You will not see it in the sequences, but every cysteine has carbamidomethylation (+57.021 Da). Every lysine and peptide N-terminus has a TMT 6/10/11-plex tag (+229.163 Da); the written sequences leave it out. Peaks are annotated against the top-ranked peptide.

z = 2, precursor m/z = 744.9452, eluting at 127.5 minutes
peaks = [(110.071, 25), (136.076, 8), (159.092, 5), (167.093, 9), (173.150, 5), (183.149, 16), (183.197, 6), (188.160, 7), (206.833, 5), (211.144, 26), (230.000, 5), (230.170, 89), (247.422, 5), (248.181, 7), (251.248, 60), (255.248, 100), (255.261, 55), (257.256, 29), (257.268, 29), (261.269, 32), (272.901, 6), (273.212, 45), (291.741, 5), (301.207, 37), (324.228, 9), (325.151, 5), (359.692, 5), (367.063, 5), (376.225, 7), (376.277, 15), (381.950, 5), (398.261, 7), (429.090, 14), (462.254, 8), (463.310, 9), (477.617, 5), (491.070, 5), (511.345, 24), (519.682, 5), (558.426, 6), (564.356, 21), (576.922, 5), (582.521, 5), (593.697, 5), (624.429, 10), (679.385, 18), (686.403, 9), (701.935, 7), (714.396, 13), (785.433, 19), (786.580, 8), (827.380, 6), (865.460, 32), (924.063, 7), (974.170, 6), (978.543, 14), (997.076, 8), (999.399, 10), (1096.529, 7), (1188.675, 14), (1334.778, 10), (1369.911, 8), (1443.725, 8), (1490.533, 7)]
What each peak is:
* 159.092 = imm. W
* 230.170 = cleaved tag
* 273.212 = a(1)+
* 301.207 = b(1)+
* 324.228 = int(PLI)
* 376.277 = y(1)+
* 398.261 = b(2)+
* 463.310 = y(2)+
* 511.345 = b(3)+
* 564.356 = y(3)+
* 624.429 = b(4)+
* 679.385 = y(4)+
* 865.460 = y(5)+
* 978.543 = y(6)+
* 1188.675 = y(8)+
Top candidate: APLIWDTSK, 0.99
Monoisotopic mass: 1487.8754 Da
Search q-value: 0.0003
Protein match: Coronin (A0A3Q2FRE5)
Taxon: Cyprinodon variegatus

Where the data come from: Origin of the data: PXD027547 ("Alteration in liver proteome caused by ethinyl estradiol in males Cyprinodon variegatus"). Source organism: Cyprinodon variegatus. Recorded for this sample: run type: fraction series; material: liver; sex: male; TMT mix: 5 ethinyl estradiol 100 ng/L pools and 5 solvent control (DMSO) pools; time: 7 days exposure. Protease for the digest: trypsin. Analysis was carried out on LTQ Orbitrap Elite.